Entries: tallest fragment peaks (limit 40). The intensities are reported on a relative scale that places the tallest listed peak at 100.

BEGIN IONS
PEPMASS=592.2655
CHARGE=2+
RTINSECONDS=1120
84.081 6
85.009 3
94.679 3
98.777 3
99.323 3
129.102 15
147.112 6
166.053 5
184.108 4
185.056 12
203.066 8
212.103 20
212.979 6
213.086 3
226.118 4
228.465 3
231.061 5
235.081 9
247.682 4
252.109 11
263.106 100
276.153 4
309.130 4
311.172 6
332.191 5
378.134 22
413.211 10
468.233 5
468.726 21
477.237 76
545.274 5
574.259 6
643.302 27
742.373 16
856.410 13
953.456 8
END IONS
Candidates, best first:
#1 DDPNVTEHEK (99%)
Formula: C48H74N14O21
Calculated mass: 1182.5153 Da
Error: +1.0 ppm
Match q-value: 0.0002
Taxon: Bos taurus
Measured neutral mass: 1182.516 Da
Order not shown by the fragments: T6-E7
Fragment ions: 477.237 [y8++], 643.302 [y5], 468.726 [y8-NH3++], 212.103 [int(PN)], 742.373 [y6], 129.102 [y1-H2O], 856.410 [y7], 413.211 [y3], 953.456 [y8], 203.066 [a2], 311.172 [int(PNV)], 147.112 [y1], 84.081 [imm K-NH3], 468.233 [y8-H2O++], 231.061 [b2], 184.108 [int(PN-CO)], 276.153 [y2], 213.086 [int(DP)]

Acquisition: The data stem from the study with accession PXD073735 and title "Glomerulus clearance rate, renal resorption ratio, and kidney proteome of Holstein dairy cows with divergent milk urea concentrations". Sample organism: Bos taurus. Experimental condition: strain: German Holstein; material: kidney cortex and medulla; medium: total mixed ration, 15% crude protein. Proteolysis was carried out with trypsin. The instrument used was Q Exactive HF.